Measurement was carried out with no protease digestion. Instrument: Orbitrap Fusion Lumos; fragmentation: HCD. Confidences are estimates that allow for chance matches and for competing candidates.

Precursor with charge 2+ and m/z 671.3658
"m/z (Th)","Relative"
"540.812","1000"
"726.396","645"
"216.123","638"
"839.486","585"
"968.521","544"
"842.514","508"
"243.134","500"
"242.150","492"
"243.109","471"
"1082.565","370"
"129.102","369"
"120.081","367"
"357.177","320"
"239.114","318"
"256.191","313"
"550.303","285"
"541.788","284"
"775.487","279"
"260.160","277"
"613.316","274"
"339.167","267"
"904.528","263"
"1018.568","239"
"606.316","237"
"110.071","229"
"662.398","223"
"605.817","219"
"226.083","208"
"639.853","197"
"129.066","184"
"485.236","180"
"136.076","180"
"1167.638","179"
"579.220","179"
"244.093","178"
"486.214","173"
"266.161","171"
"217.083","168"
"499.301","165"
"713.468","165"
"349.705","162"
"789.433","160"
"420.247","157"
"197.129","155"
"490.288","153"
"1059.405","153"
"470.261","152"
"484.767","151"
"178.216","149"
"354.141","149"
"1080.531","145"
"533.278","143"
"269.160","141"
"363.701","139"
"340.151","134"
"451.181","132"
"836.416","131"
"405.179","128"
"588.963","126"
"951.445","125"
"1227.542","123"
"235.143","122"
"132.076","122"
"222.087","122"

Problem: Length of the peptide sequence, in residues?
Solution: 11 residues.

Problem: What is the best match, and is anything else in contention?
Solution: KHSM[+15.9949]ILLENQI - firm

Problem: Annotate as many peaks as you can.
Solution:
H immonium: 110.071
y2-H2O: 242.150
y2-NH3: 243.134
y2: 260.160
b2: 266.161
y3-NH3: 357.177
b6(2+): 363.701
b7(2+): 420.247
internal-LLEN: 470.261
b8(2+): 484.767
y4-H2O: 485.236
y4-NH3: 486.214
b9-NH3(2+): 533.278
b9(2+): 541.788
b10(2+): 605.817
b10(2+) isotope: 606.316
b5: 613.316
b6-CH4SO: 662.398
b6: 726.396
b7-CH4SO: 775.487
b7: 839.486
y7: 842.514
b8-CH4SO: 904.528
b8: 968.521
b9-CH4SO: 1018.568
b9: 1082.565

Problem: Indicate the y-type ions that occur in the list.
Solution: y2 and y7.

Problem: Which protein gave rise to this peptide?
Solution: Nesprin-2 (SYNE2, Q8WXH0), residues 1794 to 1804.

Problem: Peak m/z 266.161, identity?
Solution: The annotation at m/z 266.161 is b2, which stands for the first 2 residues (KH), charge 1+.

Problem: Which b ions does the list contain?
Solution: b2, b5, b6, b7, b8, b9 and b10.